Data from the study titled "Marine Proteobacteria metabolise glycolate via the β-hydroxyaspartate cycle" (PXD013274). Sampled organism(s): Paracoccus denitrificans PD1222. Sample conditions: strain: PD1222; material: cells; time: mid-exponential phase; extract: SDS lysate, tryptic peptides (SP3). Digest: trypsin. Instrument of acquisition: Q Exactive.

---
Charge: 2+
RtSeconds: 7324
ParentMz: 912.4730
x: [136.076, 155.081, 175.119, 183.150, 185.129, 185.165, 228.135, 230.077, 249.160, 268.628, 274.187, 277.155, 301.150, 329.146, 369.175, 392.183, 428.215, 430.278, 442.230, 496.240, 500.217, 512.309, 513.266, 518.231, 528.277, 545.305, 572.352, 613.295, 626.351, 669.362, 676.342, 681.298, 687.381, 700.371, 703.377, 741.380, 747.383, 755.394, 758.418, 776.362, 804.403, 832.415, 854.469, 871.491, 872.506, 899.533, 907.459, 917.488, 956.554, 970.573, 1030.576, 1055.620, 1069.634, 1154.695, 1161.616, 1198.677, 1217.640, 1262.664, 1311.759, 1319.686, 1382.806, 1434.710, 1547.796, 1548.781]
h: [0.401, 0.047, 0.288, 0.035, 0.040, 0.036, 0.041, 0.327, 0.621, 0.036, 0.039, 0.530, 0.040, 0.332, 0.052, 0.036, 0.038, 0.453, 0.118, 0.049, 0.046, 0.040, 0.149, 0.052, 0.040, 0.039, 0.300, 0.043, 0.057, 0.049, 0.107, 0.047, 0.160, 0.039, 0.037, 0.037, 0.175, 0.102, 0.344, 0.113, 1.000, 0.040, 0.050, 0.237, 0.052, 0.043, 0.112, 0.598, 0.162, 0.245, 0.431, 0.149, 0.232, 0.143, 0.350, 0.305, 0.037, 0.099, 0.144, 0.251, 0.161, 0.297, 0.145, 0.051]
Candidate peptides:
- LYLDGTMLIGAMDGVVR	99%
PTMs: none
Chemical formula: C80H134N20O24S2
Calculated mass: 1822.9321 Da
Precursor mass error: -0.4 ppm
Explained intensity: 56%
Backbone bonds with an ion: 14 of 16
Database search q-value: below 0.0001
Protein match: Beta-lactamase domain protein (Pden_2228, A1B476)
Residues: 440-456
Organism: Paracoccus denitrificans
Peak labels:
- 136.076: imm. Y
- 175.119: y1
- 249.160: a2
- 274.187: y2
- 277.155: b2
- 392.183: int(YLD)
- 430.278: y4
- 528.277: y5-NH3
- 545.305: y5
- 676.342: y6
- 747.383: y7
- 776.362: b7-H2O
- 804.403: y8
- 907.459: b8
- 917.488: y9
- 1030.576: y10
- 1161.616: y11
- 1262.664: y12
- 1319.686: y13
- 1434.710: y14
- 1547.796: y15
Likely co-fragmented peptide: DNVLALEVVLADGQVIR (2+, m/z 912.52): b2 230.077, b3 329.146, b4 442.230, b5 513.266, y5 572.352, b6 626.351, y6 687.381, b7 755.394, y7 758.418, y9 970.573, y10 1069.634, y11 1198.677, y12 1311.759, y13 1382.806